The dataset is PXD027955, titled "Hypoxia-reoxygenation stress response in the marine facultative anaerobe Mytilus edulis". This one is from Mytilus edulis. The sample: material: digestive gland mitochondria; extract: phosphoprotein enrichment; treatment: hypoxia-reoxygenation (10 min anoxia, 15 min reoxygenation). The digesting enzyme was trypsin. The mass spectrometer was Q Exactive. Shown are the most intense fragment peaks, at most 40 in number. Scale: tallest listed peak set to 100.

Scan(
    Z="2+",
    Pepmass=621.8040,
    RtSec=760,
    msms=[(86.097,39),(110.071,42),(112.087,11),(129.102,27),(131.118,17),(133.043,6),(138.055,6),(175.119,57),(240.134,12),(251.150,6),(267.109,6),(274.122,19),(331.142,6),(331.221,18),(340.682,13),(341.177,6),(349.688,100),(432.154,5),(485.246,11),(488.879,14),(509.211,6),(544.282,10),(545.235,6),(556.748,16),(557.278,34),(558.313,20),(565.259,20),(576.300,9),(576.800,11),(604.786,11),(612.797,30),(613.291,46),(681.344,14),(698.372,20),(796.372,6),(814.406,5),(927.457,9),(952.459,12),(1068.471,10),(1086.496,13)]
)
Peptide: LC[+57.0215]GVDHTERR - confident
Modifications: carbamidomethylation on C2; Formula: C49H83N19O17S; Cleavages seen: 6 of 9; Source protein: protein kinase C (MEDL_52738, A0A8S3U3G8); Protein's organism: Mytilus edulis; Order not fixed by the main ion series: V4-D5, H6-E8
Marked peaks:
m/z 86.097: immonium L/I
m/z 110.071: immonium H
m/z 112.087: immonium R-17
m/z 133.043: immonium C(cam)
m/z 175.119: y(1)
m/z 274.122: b(2)
m/z 331.142: b(3)
m/z 331.221: y(2)
m/z 340.682: y(5)-18^2+
m/z 341.177: y(5)-17^2+
m/z 349.688: y(5)^2+
m/z 432.154: internal C[+57.0215]GVD
m/z 485.246: y(8)^2+
m/z 544.282: y(4)-17
m/z 545.235: b(5)
m/z 556.748: y(9)-17^2+
m/z 565.259: y(9)^2+
m/z 612.797: precursor-18^2+
m/z 613.291: precursor-17^2+
m/z 681.344: y(5)-17
m/z 698.372: y(5)
m/z 796.372: y(6)-17
m/z 952.459: y(8)-17
m/z 1068.471: b(9)